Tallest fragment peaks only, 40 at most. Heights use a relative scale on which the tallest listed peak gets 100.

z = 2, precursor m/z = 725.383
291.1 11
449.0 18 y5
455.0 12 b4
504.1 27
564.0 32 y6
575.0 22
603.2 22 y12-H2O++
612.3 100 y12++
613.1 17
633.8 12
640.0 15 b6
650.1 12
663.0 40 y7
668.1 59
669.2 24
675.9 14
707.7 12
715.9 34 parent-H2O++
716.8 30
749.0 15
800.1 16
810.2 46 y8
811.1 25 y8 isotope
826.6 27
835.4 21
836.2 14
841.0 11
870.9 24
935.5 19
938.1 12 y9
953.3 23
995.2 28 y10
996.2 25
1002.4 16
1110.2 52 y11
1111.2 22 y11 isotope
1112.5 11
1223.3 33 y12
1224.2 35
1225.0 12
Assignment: LLIDGQFVDSASGK
Certainty: high
Other candidates: none found
PTMs: none; Elemental formula: C64H104N16O22; Monoisotopic mass: 1448.7511 Da; Share of listed intensity explained: 49%; Backbone bonds with an ion: 8 of 13; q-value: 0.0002; Observed mass: 1448.751 Da

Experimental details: The proteins were cleaved with trypsin. Dissociation method: CID. MS2 resolution: low (0.5 m/z tolerance).